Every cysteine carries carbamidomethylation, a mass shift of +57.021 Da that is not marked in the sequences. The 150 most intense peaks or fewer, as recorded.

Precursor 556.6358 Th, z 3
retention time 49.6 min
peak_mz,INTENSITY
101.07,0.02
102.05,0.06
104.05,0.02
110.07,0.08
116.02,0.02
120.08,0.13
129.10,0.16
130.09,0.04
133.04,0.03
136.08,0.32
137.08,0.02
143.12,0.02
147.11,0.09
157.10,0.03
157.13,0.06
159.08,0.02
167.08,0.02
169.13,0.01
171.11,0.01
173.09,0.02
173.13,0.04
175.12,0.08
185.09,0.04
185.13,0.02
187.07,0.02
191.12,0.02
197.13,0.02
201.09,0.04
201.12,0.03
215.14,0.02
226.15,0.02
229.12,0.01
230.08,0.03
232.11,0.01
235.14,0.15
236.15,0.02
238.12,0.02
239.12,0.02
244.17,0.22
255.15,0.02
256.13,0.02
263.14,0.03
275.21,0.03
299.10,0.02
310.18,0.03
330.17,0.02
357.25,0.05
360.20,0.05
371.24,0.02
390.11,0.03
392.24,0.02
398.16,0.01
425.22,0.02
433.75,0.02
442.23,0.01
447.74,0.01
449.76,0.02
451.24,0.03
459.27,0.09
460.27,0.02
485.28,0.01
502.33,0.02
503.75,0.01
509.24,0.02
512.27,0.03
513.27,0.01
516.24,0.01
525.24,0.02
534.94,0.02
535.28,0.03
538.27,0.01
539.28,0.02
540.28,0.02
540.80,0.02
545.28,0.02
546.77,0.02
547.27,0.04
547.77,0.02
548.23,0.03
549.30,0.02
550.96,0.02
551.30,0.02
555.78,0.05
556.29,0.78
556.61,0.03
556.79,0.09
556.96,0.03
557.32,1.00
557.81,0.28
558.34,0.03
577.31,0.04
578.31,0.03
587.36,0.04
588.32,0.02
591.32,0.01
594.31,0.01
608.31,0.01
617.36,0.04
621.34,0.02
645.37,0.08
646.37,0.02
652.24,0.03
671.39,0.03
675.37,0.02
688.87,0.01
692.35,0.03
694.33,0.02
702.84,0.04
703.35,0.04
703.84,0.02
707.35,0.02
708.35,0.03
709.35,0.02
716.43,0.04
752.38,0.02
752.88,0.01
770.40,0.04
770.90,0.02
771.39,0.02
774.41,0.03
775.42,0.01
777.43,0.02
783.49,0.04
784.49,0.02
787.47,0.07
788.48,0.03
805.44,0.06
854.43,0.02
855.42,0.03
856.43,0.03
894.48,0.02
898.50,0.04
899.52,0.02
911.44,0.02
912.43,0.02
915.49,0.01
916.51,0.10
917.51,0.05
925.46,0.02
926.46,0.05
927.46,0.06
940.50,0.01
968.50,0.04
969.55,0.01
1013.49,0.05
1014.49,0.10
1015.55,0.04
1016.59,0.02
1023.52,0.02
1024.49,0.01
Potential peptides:
* KYRPTTFESVVGQR: near certain, 99%
Molecular formula: C74H118N22O22
Calculated monoisotopic mass: 1666.8791 Da
Share of listed intensity explained: 17%
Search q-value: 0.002
Precursor neutral mass: 1666.886 Da
Peak assignments: 175.12 [y1]; 360.20 [y3]; 459.27 [y4]; 558.34 [y5]; 645.37 [y6]; 774.41 [y7]; 688.87 [y12^2]; 770.40 [y13^2]; 894.48 [b7]; 447.74 [b7^2]; 1023.52 [b8]; 512.27 [b8^2]; 503.75 [b8-17^2]; 546.77 [b9-18^2]; 547.27 [b9-17^2]; 550.96 [parent-17^3]; 101.07 [immonium Q]; 102.05 [immonium E]; 120.08 [immonium F]; 136.08 [immonium Y]; 137.08 [immonium Y isotope]; 460.27 [y4 isotope]; 547.77 [b9-17^2 isotope]; 646.37 [y6 isotope]; 770.90 [y13^2 isotope]; 775.42 [y7 isotope]
Further peaks fit a co-eluting peptide: YVDNCVEAVDNLKK, charge 3, m/z 556.28; its peaks: 147.11 [y1]; 263.14 [b2]; 275.21 [y2]; 502.33 [y4]; 617.36 [y5]; 652.24 [b5]; 716.43 [y6]; 787.47 [y7]; 916.51 [y8]

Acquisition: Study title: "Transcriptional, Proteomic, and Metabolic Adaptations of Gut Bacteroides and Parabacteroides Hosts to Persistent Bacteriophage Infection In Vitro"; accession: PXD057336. Pellets and lyophilized supernatants were lysed in SDS/TEAB, reduced with DTT, alkylated with IAA and trypsin-digested on S-Trap columns. 1D nanoLC-MS/MS ran on a 75 cm C18 column with a 140 min gradient on an Orbitrap Exploris 480, top-15 DDA. The peptides result from digestion with trypsin. Recorded with HCD fragmentation (instrument: Orbitrap Exploris 480).